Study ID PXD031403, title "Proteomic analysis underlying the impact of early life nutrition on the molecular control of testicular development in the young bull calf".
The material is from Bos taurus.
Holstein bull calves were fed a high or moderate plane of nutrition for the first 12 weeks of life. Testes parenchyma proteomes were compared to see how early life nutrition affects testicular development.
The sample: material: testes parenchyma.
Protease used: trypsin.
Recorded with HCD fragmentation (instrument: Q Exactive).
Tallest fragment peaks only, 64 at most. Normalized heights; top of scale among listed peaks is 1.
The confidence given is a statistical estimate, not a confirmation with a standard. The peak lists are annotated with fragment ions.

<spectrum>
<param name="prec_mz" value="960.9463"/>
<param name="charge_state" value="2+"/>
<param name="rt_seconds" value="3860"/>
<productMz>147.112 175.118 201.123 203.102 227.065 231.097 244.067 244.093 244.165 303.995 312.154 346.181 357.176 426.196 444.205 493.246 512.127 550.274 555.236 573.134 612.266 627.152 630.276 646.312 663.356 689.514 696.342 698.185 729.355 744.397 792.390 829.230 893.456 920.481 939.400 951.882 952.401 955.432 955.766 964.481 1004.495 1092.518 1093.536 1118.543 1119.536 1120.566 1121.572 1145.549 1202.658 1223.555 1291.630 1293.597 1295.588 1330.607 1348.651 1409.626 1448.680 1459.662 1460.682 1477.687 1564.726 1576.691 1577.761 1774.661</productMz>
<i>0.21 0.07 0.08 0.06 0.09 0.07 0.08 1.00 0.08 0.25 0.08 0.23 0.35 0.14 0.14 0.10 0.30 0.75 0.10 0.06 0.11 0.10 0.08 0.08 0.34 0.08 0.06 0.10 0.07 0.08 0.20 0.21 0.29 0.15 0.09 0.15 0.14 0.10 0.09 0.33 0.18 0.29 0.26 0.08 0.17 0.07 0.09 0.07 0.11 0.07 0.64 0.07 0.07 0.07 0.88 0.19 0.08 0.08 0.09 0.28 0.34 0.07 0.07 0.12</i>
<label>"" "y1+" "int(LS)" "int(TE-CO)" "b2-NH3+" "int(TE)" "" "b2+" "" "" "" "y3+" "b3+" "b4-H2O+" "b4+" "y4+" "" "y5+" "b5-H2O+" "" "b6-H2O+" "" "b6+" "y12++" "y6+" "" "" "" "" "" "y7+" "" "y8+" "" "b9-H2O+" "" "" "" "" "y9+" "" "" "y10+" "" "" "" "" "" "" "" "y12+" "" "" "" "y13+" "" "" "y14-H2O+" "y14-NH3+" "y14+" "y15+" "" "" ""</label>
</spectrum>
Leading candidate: DQLSEGPTEATEIGFGNR
Probability: 99%
Other possibilities: none in contention
Elemental formula: C80H125N23O32
Theoretical neutral mass: 1919.8861 Da
Precursor error: -4.2 ppm
Cleavages seen: 14 of 17
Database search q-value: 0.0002
Protein: protein-tyrosine-phosphatase (PTPN12, A0A3Q1M0B4)
Taxon: Bos taurus
Neutral mass: 1919.878 Da